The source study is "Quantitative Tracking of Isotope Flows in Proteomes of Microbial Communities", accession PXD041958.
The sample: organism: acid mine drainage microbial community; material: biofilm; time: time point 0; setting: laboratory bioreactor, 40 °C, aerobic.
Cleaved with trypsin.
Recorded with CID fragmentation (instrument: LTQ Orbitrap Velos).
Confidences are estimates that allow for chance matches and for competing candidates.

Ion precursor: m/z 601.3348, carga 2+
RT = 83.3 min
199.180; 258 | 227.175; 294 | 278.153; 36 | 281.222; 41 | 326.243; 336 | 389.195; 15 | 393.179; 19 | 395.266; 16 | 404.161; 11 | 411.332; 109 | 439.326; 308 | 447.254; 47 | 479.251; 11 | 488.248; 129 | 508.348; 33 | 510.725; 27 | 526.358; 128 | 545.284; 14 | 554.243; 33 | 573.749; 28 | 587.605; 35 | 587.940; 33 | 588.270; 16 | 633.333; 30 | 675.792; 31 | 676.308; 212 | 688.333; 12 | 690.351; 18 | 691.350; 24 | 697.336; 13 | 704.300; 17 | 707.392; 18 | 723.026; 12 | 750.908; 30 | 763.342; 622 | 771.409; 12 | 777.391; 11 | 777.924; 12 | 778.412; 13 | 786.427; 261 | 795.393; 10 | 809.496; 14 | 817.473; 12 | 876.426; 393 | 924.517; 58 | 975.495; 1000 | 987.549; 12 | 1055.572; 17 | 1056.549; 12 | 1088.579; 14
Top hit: IIVISPWDMK
Certainty: 0.99
Other candidates: none in contention
Modified residues: none
Monoisotopic mass: 1200.6577 Da
Precursor error: -2.2 ppm
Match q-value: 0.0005
Residues the ladder does not order: P6-W7, M9-K10
Peak labels:
- a2, 199.180
- b2, 227.175
- y2, 278.153
- b3, 326.243
- y3, 393.179
- a4, 411.332
- b4, 439.326
- y8++, 488.248
- b5-H2O, 508.348
- b5, 526.358
- y5, 676.308
- y6, 763.342
- b7, 809.496
- y7, 876.426
- b8, 924.517
- y8, 975.495
- y9, 1088.579